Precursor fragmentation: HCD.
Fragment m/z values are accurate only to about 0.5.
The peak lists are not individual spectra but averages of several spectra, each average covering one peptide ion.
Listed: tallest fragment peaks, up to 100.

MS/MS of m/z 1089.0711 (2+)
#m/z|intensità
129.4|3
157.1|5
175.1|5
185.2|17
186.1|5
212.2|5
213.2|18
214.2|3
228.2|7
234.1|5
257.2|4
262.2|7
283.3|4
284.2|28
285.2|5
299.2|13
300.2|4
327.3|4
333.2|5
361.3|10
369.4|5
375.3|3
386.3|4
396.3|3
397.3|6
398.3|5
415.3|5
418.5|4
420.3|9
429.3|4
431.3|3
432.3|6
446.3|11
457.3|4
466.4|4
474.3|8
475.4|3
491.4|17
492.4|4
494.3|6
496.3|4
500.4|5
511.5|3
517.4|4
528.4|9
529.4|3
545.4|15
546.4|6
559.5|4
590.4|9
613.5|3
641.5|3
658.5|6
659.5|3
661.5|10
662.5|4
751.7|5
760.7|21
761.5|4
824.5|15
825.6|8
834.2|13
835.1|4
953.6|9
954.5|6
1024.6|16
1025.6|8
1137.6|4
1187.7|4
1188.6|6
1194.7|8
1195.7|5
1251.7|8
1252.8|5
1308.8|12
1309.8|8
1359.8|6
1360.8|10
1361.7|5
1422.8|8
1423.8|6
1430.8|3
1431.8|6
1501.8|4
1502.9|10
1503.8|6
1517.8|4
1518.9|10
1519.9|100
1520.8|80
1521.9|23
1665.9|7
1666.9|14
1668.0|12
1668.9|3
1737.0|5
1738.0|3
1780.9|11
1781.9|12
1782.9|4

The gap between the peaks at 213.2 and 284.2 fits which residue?
Measured gap 71.0 versus residue mass 71.0: a match to alanine (A).

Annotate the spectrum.
175.1 → y1
262.2 → y2
333.2 → y3
420.3 → y4
491.4 → y5
590.4 → y6
661.5 → y7
824.5 → y8
953.6 → y9
1024.6 → y10
1137.6 → y11
1194.7 → y12
1251.7 → y13
1308.8 → y14
1422.8 → y15
1519.9 → y16
760.7 → y16^2+
1666.9 → y17
834.2 → y17^2+
1780.9 → y18
213.2 → b2
284.2 → b3
397.3 → b4
511.5 → b5
658.5 → b6
157.1 → y1-H2O
474.3 → y5-NH3
1501.8 → y16-H2O
1502.9 → y16-NH3
494.3 → b5-NH3
641.5 → b6-NH3
185.2 → a2
369.4 → a4
492.4 → y5 isotope
662.5 → y7 isotope
825.6 → y8 isotope
954.5 → y9 isotope
1025.6 → y10 isotope
1195.7 → y12 isotope
1252.8 → y13 isotope
1309.8 → y14 isotope
1423.8 → y15 isotope
1503.8 → y16-NH3 isotope
1520.8 → y16 isotope
1668.0 → y17 isotope
1781.9 → y18 isotope

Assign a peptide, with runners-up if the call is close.
VIAINFPNGGGLAEYAVASASR (almost certain, 99%)

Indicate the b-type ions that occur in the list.
b2, b3, b4, b5 and b6.